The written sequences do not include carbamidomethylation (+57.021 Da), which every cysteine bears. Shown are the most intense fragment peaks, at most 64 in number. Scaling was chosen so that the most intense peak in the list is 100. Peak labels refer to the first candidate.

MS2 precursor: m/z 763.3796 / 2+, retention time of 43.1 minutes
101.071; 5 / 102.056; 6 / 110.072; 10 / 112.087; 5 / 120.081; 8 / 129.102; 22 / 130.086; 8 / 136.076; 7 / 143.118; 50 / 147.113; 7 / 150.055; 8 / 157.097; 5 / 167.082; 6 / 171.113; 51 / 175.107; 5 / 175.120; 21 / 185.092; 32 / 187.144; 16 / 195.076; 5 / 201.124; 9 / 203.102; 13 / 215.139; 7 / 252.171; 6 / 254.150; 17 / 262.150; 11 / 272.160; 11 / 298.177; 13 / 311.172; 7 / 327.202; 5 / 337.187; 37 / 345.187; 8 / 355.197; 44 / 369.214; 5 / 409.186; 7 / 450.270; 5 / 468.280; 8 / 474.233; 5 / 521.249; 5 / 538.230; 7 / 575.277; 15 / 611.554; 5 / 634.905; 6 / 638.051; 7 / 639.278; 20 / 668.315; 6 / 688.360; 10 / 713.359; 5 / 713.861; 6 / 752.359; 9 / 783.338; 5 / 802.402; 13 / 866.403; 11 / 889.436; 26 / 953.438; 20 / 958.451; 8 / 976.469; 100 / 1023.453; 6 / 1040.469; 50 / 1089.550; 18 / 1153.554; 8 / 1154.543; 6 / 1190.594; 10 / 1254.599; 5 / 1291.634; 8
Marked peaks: 976.469: y9-CH4SO | 171.113: b2 | 143.118: a2 | 1040.469: y9 | 355.197: b4-H2O | 185.092: internal TT-H2O | 889.436: y8-CH4SO | 175.120: y1 | 639.278: y5 | 953.438: y8 | 1089.550: y10-CH4SO | 254.150: b3-H2O | 187.144: internal TI-CO | 575.277: y5-CH4SO | 802.402: y7-CH4SO | 203.102: internal TT | 272.160: b3 | 866.403: y7 | 262.150: y2 | 1190.594: y11-CH4SO | 688.360: y6-CH4SO | 201.124: internal VT | 752.359: y6 | 1153.554: y10 | 468.280: b5-H2O | 345.187: y3-CH4SO | 538.230: y4 | 409.186: y3 | 215.139: internal TI | 1023.453: y9-NH3 | 102.056: immonium E | 474.233: y4-CH4SO | 175.107: internal TT-CO | 112.087: immonium R-NH3 | 1254.599: y11
Best match: AVTTISSNLTEM(+15.99)SR (firm, 99%)
Mods: oxidation on M12
Formula: C61H108N18O25S
Explained intensity: 74%
Source protein: Talin-1 (TLN1, Q9Y490)

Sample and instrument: In terms of species, the sample is from Homo sapiens. The data were collected using HCD fragmentation.